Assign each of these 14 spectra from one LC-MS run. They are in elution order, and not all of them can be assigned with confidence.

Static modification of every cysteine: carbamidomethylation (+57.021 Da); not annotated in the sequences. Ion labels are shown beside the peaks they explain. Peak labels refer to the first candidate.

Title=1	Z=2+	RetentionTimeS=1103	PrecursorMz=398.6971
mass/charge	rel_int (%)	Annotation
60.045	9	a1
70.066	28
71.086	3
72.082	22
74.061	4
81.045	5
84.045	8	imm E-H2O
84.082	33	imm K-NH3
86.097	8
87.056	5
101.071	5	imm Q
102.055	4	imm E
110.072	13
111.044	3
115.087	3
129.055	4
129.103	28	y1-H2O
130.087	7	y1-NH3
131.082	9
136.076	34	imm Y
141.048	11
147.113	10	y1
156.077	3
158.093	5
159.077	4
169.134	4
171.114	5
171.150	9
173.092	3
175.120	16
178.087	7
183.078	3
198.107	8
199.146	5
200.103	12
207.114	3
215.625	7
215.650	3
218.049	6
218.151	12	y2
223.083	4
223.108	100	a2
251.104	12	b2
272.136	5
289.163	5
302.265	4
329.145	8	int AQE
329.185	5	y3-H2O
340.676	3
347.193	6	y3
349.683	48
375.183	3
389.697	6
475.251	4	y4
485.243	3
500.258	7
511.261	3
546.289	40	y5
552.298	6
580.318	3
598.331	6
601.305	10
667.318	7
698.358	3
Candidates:
* SYAQEAK, 85%

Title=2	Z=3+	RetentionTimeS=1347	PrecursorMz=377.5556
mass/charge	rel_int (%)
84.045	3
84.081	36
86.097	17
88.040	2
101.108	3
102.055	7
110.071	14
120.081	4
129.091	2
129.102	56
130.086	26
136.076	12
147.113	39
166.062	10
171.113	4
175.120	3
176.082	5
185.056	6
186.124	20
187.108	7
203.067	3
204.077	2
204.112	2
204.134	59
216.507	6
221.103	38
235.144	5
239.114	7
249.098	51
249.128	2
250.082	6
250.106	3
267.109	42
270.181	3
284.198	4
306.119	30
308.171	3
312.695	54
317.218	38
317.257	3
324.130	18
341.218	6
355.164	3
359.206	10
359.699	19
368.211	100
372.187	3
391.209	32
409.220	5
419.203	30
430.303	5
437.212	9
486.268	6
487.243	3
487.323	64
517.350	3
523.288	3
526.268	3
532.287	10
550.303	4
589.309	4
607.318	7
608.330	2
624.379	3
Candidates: no confident match
Some peaks fit a peptide that may have been co-isolated: EHGILGK [z=2] - y1 (147.11), y2 (204.13), b2 (267.11), y3 (317.22), b3 (324.13), y4 (430.30), b4 (437.21), y5 (487.32), b6 (607.32), y6 (624.38)

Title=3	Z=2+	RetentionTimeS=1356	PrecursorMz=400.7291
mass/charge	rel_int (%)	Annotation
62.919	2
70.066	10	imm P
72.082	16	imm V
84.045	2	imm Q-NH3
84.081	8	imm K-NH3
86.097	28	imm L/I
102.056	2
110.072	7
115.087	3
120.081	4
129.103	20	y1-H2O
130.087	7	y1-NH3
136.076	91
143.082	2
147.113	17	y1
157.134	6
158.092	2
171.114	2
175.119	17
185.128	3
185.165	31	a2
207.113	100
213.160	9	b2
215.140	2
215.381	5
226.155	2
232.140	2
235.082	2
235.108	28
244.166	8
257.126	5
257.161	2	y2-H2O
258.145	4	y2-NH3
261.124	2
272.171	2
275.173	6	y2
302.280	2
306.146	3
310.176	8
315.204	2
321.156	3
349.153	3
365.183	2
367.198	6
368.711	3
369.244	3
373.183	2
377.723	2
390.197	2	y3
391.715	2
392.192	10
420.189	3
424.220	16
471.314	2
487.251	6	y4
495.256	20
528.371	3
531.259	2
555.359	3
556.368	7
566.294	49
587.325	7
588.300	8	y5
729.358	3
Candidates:
* VITPDQK, 90%
Likely co-fragmented peptide: AYAAGGYK [z=2] - b2 (235.11), b3 (306.15), y2 (310.18), y3 (367.20), y4 (424.22), y5 (495.26), y6 (566.29), y7 (729.36)

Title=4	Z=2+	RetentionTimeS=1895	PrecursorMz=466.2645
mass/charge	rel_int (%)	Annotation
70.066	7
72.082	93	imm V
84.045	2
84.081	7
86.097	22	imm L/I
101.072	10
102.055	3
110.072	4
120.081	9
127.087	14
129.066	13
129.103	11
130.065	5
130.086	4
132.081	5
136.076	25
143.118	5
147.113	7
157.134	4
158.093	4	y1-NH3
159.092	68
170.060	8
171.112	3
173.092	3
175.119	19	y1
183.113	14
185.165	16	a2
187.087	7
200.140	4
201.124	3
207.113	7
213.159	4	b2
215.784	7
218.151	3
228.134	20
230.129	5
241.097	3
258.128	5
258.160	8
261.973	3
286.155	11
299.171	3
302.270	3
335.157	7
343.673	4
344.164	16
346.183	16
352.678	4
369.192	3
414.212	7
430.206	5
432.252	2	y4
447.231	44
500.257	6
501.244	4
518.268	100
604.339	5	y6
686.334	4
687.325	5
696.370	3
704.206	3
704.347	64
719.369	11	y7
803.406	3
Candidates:
* VLDATGTVR, 45%
Likely co-fragmented peptide: GAVWATGNR [z=2] - b2 (129.07), b3 (228.13), y3 (346.18), b4 (414.21), y4 (447.23), y5 (518.27), y6 (704.35)

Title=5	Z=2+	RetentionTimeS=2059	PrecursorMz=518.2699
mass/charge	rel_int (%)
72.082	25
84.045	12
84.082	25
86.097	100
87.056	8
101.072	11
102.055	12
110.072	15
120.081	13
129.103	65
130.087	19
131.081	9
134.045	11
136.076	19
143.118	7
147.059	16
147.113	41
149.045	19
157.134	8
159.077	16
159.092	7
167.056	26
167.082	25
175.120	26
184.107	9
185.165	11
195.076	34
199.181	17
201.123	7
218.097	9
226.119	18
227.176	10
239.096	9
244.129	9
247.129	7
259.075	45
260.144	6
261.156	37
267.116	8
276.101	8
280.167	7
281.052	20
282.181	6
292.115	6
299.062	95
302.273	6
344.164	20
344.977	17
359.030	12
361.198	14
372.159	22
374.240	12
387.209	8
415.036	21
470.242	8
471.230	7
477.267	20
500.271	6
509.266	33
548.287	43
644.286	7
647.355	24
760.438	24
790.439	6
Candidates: unassigned

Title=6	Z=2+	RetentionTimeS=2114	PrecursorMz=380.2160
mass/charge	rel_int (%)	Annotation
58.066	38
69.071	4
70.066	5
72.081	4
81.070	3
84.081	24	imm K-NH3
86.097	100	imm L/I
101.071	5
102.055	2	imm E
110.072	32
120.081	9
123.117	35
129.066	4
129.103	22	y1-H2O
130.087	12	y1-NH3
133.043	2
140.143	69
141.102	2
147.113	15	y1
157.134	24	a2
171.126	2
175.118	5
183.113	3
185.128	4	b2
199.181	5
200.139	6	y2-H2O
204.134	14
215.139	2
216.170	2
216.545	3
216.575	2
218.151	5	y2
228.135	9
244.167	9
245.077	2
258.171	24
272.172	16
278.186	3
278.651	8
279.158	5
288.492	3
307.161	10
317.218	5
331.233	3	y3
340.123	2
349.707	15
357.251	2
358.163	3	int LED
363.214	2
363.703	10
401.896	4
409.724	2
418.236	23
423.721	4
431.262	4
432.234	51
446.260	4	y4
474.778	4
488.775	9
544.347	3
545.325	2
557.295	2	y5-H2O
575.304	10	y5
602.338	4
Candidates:
* ALEDLAK, 80%

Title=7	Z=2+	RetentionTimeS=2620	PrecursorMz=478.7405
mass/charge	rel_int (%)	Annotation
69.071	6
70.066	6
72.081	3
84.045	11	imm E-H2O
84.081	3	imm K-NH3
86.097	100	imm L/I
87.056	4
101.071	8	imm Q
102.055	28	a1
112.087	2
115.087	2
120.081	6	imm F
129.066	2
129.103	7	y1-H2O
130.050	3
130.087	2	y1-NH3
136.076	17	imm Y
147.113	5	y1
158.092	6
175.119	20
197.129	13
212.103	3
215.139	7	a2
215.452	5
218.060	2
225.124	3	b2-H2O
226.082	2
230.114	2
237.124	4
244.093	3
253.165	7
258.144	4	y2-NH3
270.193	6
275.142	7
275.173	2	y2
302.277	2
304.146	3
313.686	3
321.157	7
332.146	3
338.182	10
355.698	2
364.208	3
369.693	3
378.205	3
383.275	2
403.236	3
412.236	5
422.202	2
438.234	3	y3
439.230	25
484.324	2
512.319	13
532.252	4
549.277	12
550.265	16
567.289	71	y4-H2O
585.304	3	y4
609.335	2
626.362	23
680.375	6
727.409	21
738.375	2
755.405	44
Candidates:
* ELEFYQK, 65%

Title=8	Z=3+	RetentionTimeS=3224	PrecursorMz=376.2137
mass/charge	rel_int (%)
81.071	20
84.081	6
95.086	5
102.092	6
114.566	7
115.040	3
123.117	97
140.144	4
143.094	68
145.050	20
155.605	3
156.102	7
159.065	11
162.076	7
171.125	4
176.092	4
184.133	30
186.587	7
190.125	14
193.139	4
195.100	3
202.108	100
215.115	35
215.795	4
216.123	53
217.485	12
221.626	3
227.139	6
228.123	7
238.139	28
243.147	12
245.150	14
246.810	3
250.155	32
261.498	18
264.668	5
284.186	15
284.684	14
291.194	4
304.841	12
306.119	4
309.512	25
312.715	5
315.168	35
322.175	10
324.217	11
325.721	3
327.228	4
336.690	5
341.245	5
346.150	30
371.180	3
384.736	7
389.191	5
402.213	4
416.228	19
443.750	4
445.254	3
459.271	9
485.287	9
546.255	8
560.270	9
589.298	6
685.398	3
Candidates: no reliable match

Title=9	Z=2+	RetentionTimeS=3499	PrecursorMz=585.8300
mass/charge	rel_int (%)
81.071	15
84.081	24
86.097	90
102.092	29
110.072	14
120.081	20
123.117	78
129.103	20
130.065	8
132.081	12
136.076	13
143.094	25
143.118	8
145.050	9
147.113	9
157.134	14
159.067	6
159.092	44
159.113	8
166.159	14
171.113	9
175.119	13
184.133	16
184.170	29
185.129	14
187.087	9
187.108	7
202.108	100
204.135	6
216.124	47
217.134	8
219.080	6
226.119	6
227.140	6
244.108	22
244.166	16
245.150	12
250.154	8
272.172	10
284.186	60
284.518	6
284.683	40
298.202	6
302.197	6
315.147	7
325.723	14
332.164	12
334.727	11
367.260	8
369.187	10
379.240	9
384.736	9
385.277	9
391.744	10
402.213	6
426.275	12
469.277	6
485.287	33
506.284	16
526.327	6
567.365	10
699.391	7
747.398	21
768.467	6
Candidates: unassigned

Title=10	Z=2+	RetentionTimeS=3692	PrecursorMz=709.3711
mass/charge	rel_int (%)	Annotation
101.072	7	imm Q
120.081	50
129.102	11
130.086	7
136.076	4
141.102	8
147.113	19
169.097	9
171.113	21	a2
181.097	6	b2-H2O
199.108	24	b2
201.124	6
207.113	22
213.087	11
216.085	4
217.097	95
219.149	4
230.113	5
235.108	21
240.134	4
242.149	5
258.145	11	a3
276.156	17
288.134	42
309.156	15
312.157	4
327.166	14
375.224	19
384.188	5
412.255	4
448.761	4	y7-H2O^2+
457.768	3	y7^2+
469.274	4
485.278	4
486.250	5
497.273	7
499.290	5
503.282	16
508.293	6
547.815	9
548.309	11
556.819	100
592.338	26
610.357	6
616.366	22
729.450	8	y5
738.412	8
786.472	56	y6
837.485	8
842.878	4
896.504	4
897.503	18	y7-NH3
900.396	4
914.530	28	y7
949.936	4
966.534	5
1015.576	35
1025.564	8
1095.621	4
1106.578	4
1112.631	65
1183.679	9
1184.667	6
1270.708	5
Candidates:
* TPSAM[+15.9949]QGRLRER, 55%

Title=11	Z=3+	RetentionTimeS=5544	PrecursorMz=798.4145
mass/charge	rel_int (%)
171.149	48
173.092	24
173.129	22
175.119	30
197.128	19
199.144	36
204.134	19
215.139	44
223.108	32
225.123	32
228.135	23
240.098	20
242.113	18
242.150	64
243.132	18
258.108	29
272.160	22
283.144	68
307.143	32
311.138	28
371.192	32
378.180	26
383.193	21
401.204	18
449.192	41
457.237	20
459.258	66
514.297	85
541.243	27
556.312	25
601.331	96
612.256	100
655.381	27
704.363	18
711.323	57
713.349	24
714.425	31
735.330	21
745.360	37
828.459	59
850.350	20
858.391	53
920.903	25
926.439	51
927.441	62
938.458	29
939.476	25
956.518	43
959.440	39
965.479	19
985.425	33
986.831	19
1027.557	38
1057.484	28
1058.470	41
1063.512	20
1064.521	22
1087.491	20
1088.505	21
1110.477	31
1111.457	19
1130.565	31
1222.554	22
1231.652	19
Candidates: not identified
Some peaks fit a peptide that may have been co-isolated: INTDYQDLEQLMGSIQYACK [z=3] - b2 (228.14), y2 (307.14), y3 (378.18), y4 (541.24), b6 (735.33), y8 (926.44), y9 (1057.48)

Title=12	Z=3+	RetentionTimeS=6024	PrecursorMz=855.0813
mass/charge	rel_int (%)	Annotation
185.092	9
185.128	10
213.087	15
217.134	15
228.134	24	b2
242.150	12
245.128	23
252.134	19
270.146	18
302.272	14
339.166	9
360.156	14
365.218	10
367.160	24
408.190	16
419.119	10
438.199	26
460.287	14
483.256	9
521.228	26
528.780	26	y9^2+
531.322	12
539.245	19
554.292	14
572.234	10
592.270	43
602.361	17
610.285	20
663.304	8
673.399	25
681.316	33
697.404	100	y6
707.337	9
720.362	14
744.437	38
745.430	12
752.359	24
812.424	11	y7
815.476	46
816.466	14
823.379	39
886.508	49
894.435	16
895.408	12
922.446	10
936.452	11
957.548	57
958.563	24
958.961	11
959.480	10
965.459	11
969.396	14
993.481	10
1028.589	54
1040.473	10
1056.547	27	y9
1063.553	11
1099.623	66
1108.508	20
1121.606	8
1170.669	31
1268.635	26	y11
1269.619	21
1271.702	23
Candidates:
* VQPFYLADM[+15.9949]DVPDPFDPPAVWK, 70%

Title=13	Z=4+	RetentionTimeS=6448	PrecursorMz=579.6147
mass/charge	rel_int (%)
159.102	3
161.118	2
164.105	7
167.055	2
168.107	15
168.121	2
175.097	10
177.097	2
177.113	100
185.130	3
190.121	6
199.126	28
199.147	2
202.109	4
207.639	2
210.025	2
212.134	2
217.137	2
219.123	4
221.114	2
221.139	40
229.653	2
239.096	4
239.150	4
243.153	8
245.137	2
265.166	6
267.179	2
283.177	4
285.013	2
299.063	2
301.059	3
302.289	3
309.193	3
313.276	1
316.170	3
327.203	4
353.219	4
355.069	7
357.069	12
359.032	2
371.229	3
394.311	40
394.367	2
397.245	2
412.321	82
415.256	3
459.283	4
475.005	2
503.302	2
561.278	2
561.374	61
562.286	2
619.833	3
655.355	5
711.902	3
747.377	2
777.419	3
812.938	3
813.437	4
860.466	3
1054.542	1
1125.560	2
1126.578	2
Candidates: unidentified

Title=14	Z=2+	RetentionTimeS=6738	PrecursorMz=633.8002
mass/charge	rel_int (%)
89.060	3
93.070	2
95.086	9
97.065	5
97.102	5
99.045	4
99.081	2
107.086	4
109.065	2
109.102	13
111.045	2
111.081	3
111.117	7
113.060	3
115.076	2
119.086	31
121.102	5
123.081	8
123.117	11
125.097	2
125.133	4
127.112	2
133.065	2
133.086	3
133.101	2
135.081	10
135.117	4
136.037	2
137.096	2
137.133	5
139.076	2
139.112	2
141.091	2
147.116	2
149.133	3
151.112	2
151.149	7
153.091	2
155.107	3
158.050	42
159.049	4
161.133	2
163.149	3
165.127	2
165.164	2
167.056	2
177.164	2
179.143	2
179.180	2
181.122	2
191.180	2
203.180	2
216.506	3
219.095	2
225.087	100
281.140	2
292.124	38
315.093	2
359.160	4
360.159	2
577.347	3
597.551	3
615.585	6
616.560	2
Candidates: unidentified

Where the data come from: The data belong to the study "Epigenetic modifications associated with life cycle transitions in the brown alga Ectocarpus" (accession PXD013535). This sample is of Ectocarpus siliculosus origin. Digestion: trypsin. Instrument = Q Exactive HF-X; fragmentation = HCD.